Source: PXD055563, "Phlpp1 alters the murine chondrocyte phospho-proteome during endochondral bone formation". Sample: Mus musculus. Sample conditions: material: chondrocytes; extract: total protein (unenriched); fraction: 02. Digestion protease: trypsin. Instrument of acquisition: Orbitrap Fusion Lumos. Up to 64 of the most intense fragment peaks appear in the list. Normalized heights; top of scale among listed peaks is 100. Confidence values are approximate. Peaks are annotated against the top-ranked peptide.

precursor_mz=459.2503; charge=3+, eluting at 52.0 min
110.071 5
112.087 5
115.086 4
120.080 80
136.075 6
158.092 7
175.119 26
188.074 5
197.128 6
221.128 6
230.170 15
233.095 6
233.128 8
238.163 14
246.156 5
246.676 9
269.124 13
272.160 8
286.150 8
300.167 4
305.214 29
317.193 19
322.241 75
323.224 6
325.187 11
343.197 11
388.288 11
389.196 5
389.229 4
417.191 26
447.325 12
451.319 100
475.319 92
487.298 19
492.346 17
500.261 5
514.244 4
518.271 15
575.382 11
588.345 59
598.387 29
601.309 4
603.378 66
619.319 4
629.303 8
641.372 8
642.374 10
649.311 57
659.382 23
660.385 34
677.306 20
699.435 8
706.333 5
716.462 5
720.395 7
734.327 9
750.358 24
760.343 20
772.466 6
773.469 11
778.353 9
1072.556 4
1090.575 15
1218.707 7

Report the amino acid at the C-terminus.
Lysine [K].

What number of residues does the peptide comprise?
Its length is 8 residues.

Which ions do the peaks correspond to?
451.32 is y1, 598.39 is y2, 699.44 is y3, 417.19 is b3, 514.24 is b4, 677.31 is b5, 778.35 is b6, 760.34 is b6-H2O, 233.10 is a2, 389.20 is a3, 649.31 is a5, 750.36 is a6, 518.27 is int(RPYT), 112.09 is Imm-R-NH3, 120.08 is Imm-F, 136.08 is Imm-Y, 305.21 is intact tag

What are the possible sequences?
MERPYTFK[TMTpro]
Reliability: high

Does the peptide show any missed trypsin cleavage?
No, none.

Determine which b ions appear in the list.
b3, b4, b5 and b6.

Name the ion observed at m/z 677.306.
At m/z 677.306: b5, corresponding to the first 5 residues (MERPY), charge 1+.